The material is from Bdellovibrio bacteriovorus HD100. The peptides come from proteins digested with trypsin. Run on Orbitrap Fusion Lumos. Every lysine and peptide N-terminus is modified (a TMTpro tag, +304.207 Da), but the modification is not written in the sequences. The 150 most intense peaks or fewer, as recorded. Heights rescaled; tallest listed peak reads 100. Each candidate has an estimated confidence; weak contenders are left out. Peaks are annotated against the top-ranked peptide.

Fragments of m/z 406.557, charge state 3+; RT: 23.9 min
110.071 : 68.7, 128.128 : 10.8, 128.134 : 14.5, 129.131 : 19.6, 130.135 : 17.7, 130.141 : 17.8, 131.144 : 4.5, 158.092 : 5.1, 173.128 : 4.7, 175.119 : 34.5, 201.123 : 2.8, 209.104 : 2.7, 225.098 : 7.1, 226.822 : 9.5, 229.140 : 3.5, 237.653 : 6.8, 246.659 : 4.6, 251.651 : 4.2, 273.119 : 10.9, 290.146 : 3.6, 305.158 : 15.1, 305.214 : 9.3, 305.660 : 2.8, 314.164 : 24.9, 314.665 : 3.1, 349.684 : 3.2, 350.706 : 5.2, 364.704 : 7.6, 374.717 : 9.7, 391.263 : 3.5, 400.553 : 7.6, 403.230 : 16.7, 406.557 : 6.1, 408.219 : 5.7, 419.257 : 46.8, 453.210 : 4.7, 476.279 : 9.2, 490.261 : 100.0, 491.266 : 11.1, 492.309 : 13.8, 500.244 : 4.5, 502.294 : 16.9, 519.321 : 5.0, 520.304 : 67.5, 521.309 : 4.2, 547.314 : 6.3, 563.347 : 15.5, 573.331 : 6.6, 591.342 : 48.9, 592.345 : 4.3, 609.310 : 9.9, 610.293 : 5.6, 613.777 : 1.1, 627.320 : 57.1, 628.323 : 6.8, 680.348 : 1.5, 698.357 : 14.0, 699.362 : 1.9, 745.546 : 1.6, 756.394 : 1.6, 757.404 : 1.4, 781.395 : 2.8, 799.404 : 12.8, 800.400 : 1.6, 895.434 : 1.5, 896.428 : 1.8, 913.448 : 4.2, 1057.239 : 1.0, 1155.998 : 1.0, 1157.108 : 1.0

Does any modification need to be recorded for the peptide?
Nope.

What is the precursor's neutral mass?
1216.649 Da, from (m/z − 1.00728) × 3.

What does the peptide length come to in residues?
Length: 8 residues.

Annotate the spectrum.
immonium H 110.071, reporter ion 128.128, reporter ion 128.134, reporter ion 129.131, reporter ion 130.135, reporter ion 130.141, reporter ion 131.144, y1-17 158.092, SL-28 internal 173.128, y1 175.119, SL internal 201.123, AH internal 209.104, HS internal 225.098, y2-17 273.119, y2 290.146, y5-18^2+ 305.158, whole tag 305.214, y5-18^2+ isotope 305.660, y5^2+ 314.164, y5^2+ isotope 314.665, y6^2+ 349.684, b4^2+ 364.704, a1 391.263, precursor-18^3+ 400.553, y3 403.230, precursor^3+ 406.557, b5^2+ 408.219, b1 419.257, HSLD internal 453.210, y4 490.261, y4 isotope 491.266, a2 492.309, b2-18 502.294, b2 520.304, b2 isotope 521.309, a3 563.347, b3-18 573.331, b3 591.342, b3 isotope 592.345, y5-18 609.310, y5-17 610.293, y5 627.320, y5 isotope 628.323, y6-18 680.348, y6 698.357, y6 isotope 699.362, y7-18 781.395, y7 799.404, y7 isotope 800.400

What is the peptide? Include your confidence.
NTAHSLDR, very high, 99%

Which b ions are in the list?
b1, b2, b3, b4 and b5.